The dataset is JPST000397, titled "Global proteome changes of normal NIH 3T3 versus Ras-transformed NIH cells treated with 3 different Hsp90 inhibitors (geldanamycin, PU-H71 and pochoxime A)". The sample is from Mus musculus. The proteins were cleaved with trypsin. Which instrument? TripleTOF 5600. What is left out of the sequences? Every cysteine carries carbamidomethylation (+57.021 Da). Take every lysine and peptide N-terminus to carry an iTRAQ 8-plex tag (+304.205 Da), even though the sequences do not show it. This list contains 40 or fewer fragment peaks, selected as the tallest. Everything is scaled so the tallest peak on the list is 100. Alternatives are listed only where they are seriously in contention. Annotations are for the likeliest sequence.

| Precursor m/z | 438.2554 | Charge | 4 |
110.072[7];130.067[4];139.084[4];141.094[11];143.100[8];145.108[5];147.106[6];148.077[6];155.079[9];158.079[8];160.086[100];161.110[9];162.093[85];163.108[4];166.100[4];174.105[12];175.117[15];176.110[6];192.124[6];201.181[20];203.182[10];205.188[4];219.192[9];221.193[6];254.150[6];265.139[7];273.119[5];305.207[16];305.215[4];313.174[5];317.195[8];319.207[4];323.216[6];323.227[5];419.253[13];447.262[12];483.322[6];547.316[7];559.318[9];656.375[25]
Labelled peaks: y_1 at 175.117, y_2-NH3 at 273.119, tag ion at 305.215, b_1 at 419.253, b_2 at 547.316, y_5 at 559.318, y_6 at 656.375
Assignment: NQKDPGVLDR [99%]
Elemental formula: C61[13C]14H128N22[15N]2O23
Monoisotopic mass: 1748.9995 Da
Intensity explained: 16%
Bonds covered: 5 of 9
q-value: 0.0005
Organism: Mus musculus
Precursor neutral mass: 1748.992 Da